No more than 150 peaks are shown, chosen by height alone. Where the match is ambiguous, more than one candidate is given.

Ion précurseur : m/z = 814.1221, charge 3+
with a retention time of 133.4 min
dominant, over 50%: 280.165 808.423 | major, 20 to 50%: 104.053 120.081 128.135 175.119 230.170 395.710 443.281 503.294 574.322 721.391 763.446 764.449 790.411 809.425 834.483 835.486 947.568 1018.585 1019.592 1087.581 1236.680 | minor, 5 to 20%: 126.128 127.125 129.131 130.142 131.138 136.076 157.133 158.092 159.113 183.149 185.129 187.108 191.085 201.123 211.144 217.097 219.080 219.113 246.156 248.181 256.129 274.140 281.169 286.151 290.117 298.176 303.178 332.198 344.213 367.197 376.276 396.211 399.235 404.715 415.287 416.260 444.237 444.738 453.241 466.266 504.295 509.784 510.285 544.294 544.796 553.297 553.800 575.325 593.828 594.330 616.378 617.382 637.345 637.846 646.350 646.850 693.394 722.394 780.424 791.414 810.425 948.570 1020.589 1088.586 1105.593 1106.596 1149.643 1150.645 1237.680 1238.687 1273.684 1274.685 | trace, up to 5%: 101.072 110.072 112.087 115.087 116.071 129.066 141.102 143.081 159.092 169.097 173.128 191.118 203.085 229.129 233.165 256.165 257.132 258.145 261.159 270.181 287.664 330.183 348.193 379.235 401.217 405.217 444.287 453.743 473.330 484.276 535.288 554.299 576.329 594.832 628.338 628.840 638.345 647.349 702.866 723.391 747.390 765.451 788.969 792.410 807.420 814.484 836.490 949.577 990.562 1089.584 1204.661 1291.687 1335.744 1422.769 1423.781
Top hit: [TMT6plex]-NVMFSPLSVSMALAFLSLGAR [very likely, 90%]
PTMs: a TMT 6/10/11-plex tag on the N-terminus
Formula: C108[13C]4H183N26[15N]O29S2
Share of listed intensity explained: 77%
Backbone bonds with an ion: 18 of 20
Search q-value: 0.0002
Fragment matches:
* 101.072 = int. GA-CO
* 104.053 = imm M
* 112.087 = imm R-NH3
* 120.081 = imm F
* 126.128 = reporter ion
* 127.125 = reporter ion
* 128.135 = reporter ion
* 129.066 = int. GA
* 129.131 = reporter ion
* 130.142 = reporter ion
* 131.138 = reporter ion
* 157.133 = int. AL-CO
* 158.092 = y1-NH3
* 159.113 = int. SV-CO
* 169.097 = int. SV-H2O
* 173.128 = int. LS-CO
* 175.119 = y1
* 183.149 = int. PL-CO
* 185.129 = int. AL
* 187.108 = int. SV
* 191.085 = int. SM-CO
* 191.118 = int. AF-CO
* 201.123 = int. LS
* 203.085 = int. MA
* 211.144 = int. PL
* 219.080 = int. SM
* 219.113 = int. AF
* 229.129 = y2-NH3
* 230.170 = tag ion
* 233.165 = int. FL-CO
* 246.156 = y2
* 256.129 = int. SVS-H2O
* 256.165 = int. ALA
* 257.132 = int. SVS-H2O 13C
* 258.145 = int. SLG
* 261.159 = int. FL
* 274.140 = int. SVS
* 280.165 = int. SPL-H2O
* 281.169 = int. SPL-H2O 13C
* 286.151 = y3-NH3
* 290.117 = int. SMA
* 298.176 = int. SPL
* 303.178 = y3
* 330.183 = int. FLS-H2O
* 332.198 = int. LAF
* 344.213 = b1
* 348.193 = int. FLS
* 399.235 = y4-NH3
* 415.287 = a2
* 416.260 = y4
* 443.281 = b2
* 444.287 = b2 13C
* 484.276 = int. PLSVS
* 503.294 = y5
* 504.295 = y5 13C
* 574.322 = b3
* 575.325 = b3 13C
* 576.329 = b3 13C2
* 616.378 = y6
* 617.382 = y6 13C
* 693.394 = a4
* 721.391 = b4
* 722.394 = b4 13C
* 723.391 = b4 13C2
* 763.446 = y7
* 764.449 = y7 13C
* 765.451 = y7 13C2
* 780.424 = a5
* 790.411 = b5-H2O
* 791.414 = b5-H2O 13C
* 792.410 = b5-H2O 13C2
* 808.423 = b5
* 809.425 = b5 13C
* 810.425 = b5 13C2
* 834.483 = y8
* 835.486 = y8 13C
* 836.490 = y8 13C2
* 947.568 = y9
* 948.570 = y9 13C
* 949.577 = y9 13C2
* 1087.581 = b8-H2O
* 1088.586 = b8-H2O 13C
* 1089.584 = b8-H2O 13C2
* 1105.593 = b8
* 1106.596 = b8 13C
* 1149.643 = y11
* 1150.645 = y11 13C
* 1204.661 = b9
* 1236.680 = y12
* 1237.680 = y12 13C
* 1238.687 = y12 13C2
* 1273.684 = b10-H2O
* 1274.685 = b10-H2O 13C
* 1291.687 = b10
* 1335.744 = y13
* 1422.769 = y14
* 1423.781 = y14 13C

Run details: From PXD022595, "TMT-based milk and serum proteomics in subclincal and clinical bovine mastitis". Sample: Bos taurus. Sample conditions: material: serum. Enzymatic digestion was performed using trypsin. Recorded on Q Exactive.